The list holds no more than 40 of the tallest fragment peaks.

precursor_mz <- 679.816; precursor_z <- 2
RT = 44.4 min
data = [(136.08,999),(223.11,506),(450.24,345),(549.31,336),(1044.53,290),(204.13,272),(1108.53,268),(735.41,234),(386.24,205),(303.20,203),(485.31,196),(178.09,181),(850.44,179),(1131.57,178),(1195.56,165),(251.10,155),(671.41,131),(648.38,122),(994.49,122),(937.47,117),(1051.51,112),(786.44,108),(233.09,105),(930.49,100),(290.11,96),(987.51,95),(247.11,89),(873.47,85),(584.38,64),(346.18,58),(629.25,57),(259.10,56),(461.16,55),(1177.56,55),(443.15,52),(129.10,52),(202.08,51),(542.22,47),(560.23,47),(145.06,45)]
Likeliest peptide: YSGGGSDSVVM[Oxidation]VGK - secure, 99%
Formula: C56H91N15O22S | Monoisotopic mass: 1357.6184 Da | Explained intensity: 93% | Cleavages seen: 12 of 13 | Protein: Cytosol aminopeptidase domain-containing protein (g.27273, A0A1B6GLC1) | Protein positions: 181-194
Explained peaks: y1-H2O at 129.10; Y immonium at 136.08; SG internal at 145.06; SGG internal at 202.08; y2 at 204.13; a2 at 223.11; b2-H2O at 233.09; VM[Oxidation] internal at 247.11; b2 at 251.10; SGGG internal at 259.10; b3-H2O at 290.11; y3 at 303.20; VVM[Oxidation] internal at 346.18; y4-CH4SO at 386.24; y4 at 450.24; y5-CH4SO at 485.31; y5 at 549.31; y6-CH4SO at 584.38; y6 at 648.38; y7-CH4SO at 671.41; y7 at 735.41; y8-CH4SO at 786.44; y8 at 850.44; y9-CH4SO at 873.47; y10-CH4SO at 930.49; y9 at 937.47; y11-CH4SO at 987.51; y10 at 994.49; y12-CH4SO at 1044.53; y11 at 1051.51; y12 at 1108.53; y13-CH4SO at 1131.57; y13-H2O at 1177.56; y13 at 1195.56

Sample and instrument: Experimental condition: organism: Cuerna striata; material: spermatostyles (pooled from several males); extract: SDS-PAGE gel slice, in-gel tryptic digest; fraction: gel slice 3. Proteins were subjected to digestion with trypsin. The spectra were recorded on Orbitrap Fusion Lumos.